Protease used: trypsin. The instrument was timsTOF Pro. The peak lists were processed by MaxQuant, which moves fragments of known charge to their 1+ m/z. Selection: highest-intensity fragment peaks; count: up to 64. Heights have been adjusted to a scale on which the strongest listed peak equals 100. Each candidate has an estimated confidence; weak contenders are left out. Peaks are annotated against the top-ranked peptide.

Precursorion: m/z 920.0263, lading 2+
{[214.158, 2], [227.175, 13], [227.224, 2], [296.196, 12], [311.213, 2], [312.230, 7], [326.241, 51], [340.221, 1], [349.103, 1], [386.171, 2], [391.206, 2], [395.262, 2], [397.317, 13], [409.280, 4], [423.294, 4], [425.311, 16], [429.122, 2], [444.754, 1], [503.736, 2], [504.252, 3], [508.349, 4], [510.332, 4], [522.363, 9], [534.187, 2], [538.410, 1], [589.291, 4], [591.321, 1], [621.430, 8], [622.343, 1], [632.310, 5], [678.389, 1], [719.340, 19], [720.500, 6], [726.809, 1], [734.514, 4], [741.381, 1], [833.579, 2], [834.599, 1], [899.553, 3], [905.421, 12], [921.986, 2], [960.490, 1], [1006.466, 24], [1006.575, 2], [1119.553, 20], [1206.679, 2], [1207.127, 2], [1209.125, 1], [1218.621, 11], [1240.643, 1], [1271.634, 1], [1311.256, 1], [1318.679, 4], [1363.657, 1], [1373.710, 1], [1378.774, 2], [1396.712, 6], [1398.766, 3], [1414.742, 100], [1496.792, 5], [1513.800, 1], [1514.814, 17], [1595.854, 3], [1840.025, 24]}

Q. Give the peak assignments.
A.
504.252: y4
632.310: y5 +Q
719.340: y6 +S
905.421: y7 +W
1006.466: y8 +T
503.736: y8(2+)
1119.553: y9 +I
1218.621: y10 +V
1414.742: y12 +PV
1513.800: y13 +V
227.175: b2 +II
326.241: b3 +V
425.311: b4 +V
522.363: b5 +P
621.430: b6 +V
720.500: b7 +V
833.579: b8 +I
1496.792: y13-NH3
1595.854: y14-NH3
397.317: a4
296.196: internal-VVP
395.262: internal-VVPV
409.280: internal-IVVP

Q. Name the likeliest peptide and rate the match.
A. IIVVPVVITWSQNTNR
Reliability: 99%
Could also be: none found

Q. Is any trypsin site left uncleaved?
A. No.

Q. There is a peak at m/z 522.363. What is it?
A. The identity of the m/z 522.363 peak is b5: the first 5 residues (IIVVP), charge 1+.

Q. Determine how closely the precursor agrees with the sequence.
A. We calculate m/z 920.0280, so the error is -1.8 ppm.